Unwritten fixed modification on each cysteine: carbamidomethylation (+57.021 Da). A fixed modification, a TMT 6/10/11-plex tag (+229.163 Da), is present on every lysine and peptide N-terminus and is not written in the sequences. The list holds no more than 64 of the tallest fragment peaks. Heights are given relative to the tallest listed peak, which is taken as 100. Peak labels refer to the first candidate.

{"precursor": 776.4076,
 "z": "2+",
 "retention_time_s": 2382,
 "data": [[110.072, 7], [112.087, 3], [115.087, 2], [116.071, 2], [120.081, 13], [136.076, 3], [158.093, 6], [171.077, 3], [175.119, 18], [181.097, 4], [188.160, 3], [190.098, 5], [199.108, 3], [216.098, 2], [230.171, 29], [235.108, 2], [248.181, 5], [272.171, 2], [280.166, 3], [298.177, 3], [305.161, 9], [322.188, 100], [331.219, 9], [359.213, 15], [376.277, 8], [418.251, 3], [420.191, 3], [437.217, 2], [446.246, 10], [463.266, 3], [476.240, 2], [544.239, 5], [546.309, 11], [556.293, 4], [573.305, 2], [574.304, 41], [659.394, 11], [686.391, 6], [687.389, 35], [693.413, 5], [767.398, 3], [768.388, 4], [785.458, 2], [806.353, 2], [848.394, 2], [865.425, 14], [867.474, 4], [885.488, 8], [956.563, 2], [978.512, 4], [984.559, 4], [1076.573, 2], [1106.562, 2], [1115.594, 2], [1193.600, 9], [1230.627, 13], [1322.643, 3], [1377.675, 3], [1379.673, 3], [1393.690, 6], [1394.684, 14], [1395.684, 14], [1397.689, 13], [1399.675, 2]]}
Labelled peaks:
- 112.087: immonium R-NH3
- 120.081: immonium F
- 158.093: y1-NH3
- 175.119: y1
- 181.097: int. PT-H2O
- 199.108: int. PT
- 216.098: int. SQ
- 230.171: cleaved tag
- 280.166: int. PTV-H2O
- 298.177: int. PTV
- 305.161: y2-NH3
- 322.188: y2
- 331.219: a1
- 359.213: b1
- 418.251: a2
- 420.191: y3-NH3
- 437.217: y3
- 446.246: b2
- 546.309: a3
- 556.293: b3-H2O
- 574.304: b3
- 659.394: a4
- 687.389: b4
- 767.398: prec-H2O^2+
- 848.394: y7-NH3
- 865.425: y7
- 867.474: b6-H2O
- 885.488: b6
- 956.563: a7
- 978.512: y8
- 984.559: b7
- 1106.562: y9
- 1115.594: b8
- 1193.600: y10
- 1230.627: b9
Best candidate: ESQLPTVMDFR (confidence 99%)
Molecular formula: C65[13C]4H111N16[15N]O21S
Theoretical neutral mass: 1550.7966 Da
Mass error: +2.6 ppm
Share of listed intensity explained: 76%
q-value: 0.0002
From protein: Apolipoprotein B-100 (APOB, P04114)
Measured neutral mass: 1550.801 Da
Residues the ladder does not order: P5-T6

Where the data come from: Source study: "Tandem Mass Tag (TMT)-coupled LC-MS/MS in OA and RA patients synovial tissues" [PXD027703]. This sample is of Homo sapiens origin. Quantitative proteomics comparing synovial tissue from rheumatoid arthritis and osteoarthritis patients undergoing joint replacement. Patient samples were pooled into three groups per disease, TMT-labelled, combined into one multiplex and fractionated by high pH reversed phase; each run is one fraction of the mixed sample. Protein cleavage by trypsin. Fragmentation by HCD; spectra measured on Q Exactive.